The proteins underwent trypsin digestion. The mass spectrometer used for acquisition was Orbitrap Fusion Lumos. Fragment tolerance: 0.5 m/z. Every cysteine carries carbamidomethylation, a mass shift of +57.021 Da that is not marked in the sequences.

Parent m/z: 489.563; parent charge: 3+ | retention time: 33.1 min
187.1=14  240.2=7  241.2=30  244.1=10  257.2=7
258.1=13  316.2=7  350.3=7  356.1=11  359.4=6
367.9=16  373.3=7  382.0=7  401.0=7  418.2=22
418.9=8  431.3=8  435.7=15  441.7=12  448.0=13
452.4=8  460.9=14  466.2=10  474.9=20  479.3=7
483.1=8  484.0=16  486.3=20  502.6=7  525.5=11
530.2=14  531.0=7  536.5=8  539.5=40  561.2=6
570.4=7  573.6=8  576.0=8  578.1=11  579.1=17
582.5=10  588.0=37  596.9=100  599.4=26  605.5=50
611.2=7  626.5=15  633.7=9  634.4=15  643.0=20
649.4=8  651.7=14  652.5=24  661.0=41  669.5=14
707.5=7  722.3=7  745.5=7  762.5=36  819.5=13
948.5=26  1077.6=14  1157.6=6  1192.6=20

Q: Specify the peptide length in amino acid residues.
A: Residue count: 12.

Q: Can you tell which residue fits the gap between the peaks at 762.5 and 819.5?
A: The observed gap, 57.0, agrees with the residue mass of glycine (G), 57.0.

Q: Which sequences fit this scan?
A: KKNDIYGEEDQQ
Confidence: high
Runners-up: none

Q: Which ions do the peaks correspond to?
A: 240.2 b(2)-NH3, 257.2 b(2), 258.1 y(2)-NH3, 382.0 b(6)++, 474.9 b(8)++, 486.3 b(4), 539.5 b(9)++, 582.5 b(5)-NH3, 588.0 b(10)-H2O++, 596.9 b(10)++, 599.4 b(5), 661.0 b(11)++, 745.5 b(6)-NH3, 762.5 b(6), 819.5 b(7), 948.5 b(8), 1077.6 b(9), 1192.6 b(10)

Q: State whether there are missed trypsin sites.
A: 2, after K1 and K2.

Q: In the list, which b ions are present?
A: b2, b4, b5, b6, b7, b8, b9, b10 and b11.

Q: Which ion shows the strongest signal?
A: Peak m/z 596.9 -> b(10)++: the first 10 residues (KKNDIYGEED), charge 2+.

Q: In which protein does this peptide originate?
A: Rab GDP dissociation inhibitor (GDI2, A0ABM5GLL2), residues 553 to 564.